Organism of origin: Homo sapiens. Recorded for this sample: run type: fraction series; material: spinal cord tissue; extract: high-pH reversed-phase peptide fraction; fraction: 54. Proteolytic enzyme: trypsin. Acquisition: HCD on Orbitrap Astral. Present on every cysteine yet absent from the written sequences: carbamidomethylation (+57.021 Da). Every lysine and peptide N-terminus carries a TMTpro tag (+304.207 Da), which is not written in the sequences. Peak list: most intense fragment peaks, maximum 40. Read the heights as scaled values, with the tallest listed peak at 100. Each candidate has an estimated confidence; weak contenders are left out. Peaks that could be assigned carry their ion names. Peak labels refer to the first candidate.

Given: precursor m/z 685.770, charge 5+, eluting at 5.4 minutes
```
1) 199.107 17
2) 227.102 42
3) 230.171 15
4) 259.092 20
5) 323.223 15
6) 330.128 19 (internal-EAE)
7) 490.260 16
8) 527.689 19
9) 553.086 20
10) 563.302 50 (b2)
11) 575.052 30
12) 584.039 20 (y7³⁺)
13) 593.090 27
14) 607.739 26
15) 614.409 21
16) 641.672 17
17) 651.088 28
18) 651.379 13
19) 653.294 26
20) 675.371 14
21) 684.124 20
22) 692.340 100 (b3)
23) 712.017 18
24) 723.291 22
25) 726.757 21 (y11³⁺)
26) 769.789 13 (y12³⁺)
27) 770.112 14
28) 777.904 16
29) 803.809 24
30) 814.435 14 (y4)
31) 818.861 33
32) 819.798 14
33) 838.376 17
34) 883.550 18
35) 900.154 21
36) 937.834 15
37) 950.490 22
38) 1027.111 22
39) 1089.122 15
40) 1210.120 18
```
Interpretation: EEEPEAEEEEVAAKKS[+79.9663]PVK (25%)
Precursor neutral mass: 3423.814 Da